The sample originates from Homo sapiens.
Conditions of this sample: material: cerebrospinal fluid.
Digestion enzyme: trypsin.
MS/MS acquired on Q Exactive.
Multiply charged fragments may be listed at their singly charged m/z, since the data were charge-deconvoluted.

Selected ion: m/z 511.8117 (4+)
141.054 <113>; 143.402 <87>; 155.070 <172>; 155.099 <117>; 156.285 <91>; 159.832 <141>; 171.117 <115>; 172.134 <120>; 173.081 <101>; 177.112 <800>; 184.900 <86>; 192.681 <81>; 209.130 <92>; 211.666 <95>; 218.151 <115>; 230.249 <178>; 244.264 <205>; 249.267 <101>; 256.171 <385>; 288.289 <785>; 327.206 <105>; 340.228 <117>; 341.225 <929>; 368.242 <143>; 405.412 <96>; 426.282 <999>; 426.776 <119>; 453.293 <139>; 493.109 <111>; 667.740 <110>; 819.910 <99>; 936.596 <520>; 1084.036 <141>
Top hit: LARPAKLSELIQPLPLER
Match probability: 60%
Close rivals: another sequence or form 40%
Precursor neutral mass: 2043.218 Da
Annotated peaks: b3++ = 171.12, y3++ = 209.13, b3 = 341.23